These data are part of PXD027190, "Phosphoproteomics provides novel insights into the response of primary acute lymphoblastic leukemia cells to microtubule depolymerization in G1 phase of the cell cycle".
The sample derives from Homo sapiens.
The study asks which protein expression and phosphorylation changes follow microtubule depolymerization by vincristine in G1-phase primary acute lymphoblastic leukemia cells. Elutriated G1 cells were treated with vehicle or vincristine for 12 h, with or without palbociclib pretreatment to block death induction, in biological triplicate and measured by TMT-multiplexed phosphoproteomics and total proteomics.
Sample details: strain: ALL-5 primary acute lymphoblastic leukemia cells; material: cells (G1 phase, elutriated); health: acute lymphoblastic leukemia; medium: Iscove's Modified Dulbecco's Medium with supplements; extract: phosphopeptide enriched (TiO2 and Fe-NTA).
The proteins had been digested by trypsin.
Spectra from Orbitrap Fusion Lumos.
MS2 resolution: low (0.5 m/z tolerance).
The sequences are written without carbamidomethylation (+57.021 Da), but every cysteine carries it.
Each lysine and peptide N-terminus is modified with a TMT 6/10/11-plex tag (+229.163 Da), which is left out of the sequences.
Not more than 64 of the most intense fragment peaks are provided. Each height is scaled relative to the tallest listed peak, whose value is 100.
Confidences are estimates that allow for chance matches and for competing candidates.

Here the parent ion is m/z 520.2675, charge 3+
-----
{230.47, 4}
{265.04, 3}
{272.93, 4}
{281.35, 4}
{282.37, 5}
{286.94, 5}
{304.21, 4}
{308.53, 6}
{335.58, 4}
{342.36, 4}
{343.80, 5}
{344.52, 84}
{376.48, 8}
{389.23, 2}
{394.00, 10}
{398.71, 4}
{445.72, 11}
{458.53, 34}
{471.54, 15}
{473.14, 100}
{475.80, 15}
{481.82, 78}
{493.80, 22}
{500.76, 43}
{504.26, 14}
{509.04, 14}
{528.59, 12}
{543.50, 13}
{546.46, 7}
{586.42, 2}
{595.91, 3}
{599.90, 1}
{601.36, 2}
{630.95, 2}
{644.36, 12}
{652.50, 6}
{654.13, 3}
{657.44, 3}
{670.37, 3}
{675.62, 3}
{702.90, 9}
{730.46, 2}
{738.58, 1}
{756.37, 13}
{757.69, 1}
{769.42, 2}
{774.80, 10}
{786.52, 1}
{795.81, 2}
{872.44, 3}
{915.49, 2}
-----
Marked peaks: y1 +K = 376.48, y2 +S(ph) = 543.50, y3 +T = 644.36, y5 +VE = 872.44, b3^2+ +RGE = 286.94, b4^2+ +D = 344.52, b5 +V = 786.52, b5^2+ = 394.00, b6^2+ +E = 458.53, b7^2+ +T = 509.04, y3-H3PO4 = 546.46, y4-H3PO4 = 675.62
Shortlist:
* RGEDVETS(ph)K (prob. 98%)
Modifications: phosphorylation on S8
Molecular formula: C56[13C]8H110N15[15N]2O25P
Theoretical neutral mass: 1557.7805 Da
Precursor error: +0.1 ppm
Bonds covered: 6 of 8
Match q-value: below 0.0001
Protein match: Endothelial differentiation-related factor 1 (EDF1, O60869)
Taxon: Homo sapiens
Order taken from the database: R1-E3